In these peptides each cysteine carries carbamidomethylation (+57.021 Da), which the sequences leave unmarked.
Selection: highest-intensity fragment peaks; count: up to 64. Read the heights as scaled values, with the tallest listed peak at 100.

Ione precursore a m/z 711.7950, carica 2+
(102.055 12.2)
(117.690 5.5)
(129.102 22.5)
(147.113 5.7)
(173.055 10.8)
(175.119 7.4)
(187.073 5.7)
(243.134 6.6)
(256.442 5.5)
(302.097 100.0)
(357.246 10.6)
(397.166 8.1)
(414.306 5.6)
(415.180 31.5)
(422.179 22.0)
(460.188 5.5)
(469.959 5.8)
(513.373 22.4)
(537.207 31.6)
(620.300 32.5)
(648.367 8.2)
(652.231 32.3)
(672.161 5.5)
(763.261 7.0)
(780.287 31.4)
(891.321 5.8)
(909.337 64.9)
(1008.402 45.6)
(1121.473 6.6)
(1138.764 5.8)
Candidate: DGELVEQN(deam)DCSR - 0.98
Modifications: deamidation on N8; Cleavages seen: 9 of 11; Precursor neutral mass: 1421.575 Da; Stretches of unproven order: D1-G2, C10-S11
Identified fragments: 102.055 E immonium, 173.055 b2, 175.119 y1, 187.073 int(GE), 243.134 int(EL), 302.097 b3, 397.166 b4-H2O, 415.180 b4, 422.179 y3, 537.207 y4, 652.231 y5, 763.261 y6-NH3, 780.287 y6, 891.321 y7-H2O, 909.337 y7, 1008.402 y8, 1121.473 y9

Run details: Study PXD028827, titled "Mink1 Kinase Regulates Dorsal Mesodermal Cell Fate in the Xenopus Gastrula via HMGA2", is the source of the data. The biological material was derived from Xenopus tropicalis. Sample details: material: whole embryo lysate, soluble fraction; genotype: mink1 crispant; treatment: Cas9 with mink1 sgRNA injection; time: stage 12. The mass spectrometer used for acquisition was LTQ Orbitrap Elite.